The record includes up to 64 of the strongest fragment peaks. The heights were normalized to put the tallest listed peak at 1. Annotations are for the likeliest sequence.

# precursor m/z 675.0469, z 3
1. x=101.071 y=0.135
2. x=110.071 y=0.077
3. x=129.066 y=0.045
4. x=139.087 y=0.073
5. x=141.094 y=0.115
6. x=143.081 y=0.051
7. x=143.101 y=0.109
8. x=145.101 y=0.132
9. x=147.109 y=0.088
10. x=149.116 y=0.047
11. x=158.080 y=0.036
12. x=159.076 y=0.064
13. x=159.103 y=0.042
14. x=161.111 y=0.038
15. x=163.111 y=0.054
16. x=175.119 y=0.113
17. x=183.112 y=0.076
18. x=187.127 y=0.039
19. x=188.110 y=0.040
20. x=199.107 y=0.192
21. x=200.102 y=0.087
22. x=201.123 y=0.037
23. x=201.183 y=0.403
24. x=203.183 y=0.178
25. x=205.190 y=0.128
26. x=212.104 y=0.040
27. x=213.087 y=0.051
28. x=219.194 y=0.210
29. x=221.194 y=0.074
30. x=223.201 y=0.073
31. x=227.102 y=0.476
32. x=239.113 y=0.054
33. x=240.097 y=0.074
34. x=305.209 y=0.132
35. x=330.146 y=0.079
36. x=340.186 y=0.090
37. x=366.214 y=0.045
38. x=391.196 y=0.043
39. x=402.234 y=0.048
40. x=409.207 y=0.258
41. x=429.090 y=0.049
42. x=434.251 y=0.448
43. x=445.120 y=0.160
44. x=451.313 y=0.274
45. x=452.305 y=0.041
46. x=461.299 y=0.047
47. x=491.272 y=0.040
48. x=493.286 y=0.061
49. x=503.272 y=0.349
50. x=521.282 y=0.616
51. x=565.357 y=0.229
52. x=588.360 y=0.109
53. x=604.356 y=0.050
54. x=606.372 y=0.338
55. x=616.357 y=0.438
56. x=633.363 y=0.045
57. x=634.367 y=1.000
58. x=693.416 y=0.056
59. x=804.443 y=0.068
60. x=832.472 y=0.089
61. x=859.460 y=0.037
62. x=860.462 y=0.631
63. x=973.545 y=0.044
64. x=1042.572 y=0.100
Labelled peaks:
- Q immonium, 101.07
- int(AA), 143.08
- int(SA), 159.08
- int(SL-18), 183.11
- int(PE-28), 199.11
- int(AQ), 200.10
- int(SL), 201.12
- int(PE), 227.10
- whole tag, 305.21
- int(LPE), 340.19
- b1, 434.25
- y1, 451.31
- a2, 493.29
- b2-18, 503.27
- b2, 521.28
- y2, 565.36
- a3, 606.37
- b3-18, 616.36
- b3, 634.37
- y3, 693.42
- y4-17, 804.44
- a5, 832.47
- b5, 860.46
- b6, 973.55
- b7-18, 1042.57
Best candidate: (itraq8)-ESLPELSAAQQNK(itraq8)
Estimated confidence: 0.99
PTMs: an iTRAQ 8-plex tag on the N-terminus and an iTRAQ 8-plex tag on K13 | Molecular formula: C73[13C]14H147N23[15N]2O29 | Calculated mass: 2022.1207 Da | Bond coverage: 8 of 12 | Observed mass: 2022.119 Da | Stretches of unproven order: P4-E5, S7-Q10

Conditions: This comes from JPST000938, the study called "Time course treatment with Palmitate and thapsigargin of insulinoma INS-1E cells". The material is from Rattus rattus. Digested with trypsin. MS instrument: LTQ Orbitrap Velos | fragmentation: HCD.